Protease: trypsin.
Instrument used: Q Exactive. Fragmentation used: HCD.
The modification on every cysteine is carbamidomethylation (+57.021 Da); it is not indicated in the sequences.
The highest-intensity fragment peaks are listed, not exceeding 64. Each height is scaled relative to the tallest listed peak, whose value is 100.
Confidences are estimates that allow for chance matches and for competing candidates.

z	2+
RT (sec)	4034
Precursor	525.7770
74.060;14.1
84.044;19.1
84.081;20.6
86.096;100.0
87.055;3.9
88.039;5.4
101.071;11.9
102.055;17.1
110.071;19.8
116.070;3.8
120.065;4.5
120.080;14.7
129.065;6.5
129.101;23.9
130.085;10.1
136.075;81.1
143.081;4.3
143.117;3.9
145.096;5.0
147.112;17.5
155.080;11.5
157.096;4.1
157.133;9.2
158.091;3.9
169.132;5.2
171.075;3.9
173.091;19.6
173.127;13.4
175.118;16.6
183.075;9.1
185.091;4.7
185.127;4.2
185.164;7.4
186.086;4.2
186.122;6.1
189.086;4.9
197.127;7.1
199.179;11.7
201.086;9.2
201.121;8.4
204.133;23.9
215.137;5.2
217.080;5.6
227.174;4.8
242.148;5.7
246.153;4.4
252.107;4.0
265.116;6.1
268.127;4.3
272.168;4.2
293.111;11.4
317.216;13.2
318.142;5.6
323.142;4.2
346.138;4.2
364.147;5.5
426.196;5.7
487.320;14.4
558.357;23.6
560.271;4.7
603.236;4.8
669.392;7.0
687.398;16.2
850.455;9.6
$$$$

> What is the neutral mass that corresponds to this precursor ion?
It comes to 1049.539 Da, via (m/z − 1.00728) × 2.

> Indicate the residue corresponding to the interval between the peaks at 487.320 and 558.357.
The gap is 71.037, which matches alanine (A), residue mass 71.037.

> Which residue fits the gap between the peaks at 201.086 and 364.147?
With a residue mass of 163.063, tyrosine (Y) matches the gap of 163.061.

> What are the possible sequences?
EAYEAGLIGK
Match probability: 0.99
Could also be: n/a

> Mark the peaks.
84.044  imm(E-H2O)
84.081  imm(K-NH3)
86.096  imm(L/I)
101.071  internal-AG-CO
102.055  a1
129.065  internal-AG
129.101  y1-H2O
130.085  y1-NH3
136.075  imm(Y)
147.112  y1
173.091  a2
183.075  b2-H2O
186.122  y2-H2O
199.179  internal-LI-CO
201.086  b2
204.133  y2
227.174  internal-LI
242.148  internal-AGL
265.116  internal-YE-CO
293.111  internal-YE
317.216  y3
346.138  b3-H2O
364.147  b3
487.320  y5
558.357  y6
603.236  b6-H2O
669.392  y7-H2O
687.398  y7
850.455  y8

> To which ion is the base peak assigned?
At m/z 86.096 the ion is imm(L/I), which denotes the immonium ion of leucine or isoleucine.

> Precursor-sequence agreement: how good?
Calculation gives m/z 525.7769, hence an error of +0.1 ppm.